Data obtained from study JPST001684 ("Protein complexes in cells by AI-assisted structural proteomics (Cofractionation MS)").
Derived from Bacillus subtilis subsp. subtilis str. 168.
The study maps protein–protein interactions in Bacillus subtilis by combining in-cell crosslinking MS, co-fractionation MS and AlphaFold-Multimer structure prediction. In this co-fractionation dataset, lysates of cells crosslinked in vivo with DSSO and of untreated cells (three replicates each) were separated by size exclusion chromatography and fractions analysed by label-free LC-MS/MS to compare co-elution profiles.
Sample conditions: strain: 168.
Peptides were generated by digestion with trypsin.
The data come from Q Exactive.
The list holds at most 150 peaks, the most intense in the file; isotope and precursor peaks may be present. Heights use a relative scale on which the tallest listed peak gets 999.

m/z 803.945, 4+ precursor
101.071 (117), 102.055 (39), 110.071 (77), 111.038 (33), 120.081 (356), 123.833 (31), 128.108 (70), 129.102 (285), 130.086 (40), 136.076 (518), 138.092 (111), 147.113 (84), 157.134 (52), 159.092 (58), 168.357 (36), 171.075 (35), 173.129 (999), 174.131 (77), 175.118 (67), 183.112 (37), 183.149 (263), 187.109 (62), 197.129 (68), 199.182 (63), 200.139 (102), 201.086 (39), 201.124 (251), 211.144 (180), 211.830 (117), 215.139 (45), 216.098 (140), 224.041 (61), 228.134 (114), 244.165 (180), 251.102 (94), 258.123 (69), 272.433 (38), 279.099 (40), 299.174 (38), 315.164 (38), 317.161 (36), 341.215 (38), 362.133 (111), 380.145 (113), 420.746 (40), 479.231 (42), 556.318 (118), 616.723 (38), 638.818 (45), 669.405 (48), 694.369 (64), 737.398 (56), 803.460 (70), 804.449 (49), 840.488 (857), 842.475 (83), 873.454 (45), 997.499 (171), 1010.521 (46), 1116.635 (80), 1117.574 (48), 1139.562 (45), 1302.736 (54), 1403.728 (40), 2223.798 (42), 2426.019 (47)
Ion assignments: 102.055 imm(E) | 120.081 imm(F) | 129.102 y1-18 | 130.086 y1-17 | 136.076 imm(Y) | 147.113 y1 | 173.129 a2 | 174.131 a2 13C | 183.112 b2-18 | 183.149 internal-PL-28 | 187.109 internal-SV | 197.129 internal-VP | 200.139 internal-LN-28 | 201.124 b2 | 211.144 internal-PL | 215.139 internal-LT | 228.134 internal-LN | 299.174 internal-ALN | 420.746 y7^2+ | 840.488 y7 | 1116.635 y9 | 1302.736 y11
Proposed sequence: TVPLFELDRNVALNNLTSVYIPPIKEEK
Posterior probability: 0.60
Competing matches: another sequence or form (0.40)
Observed mass: 3211.751 Da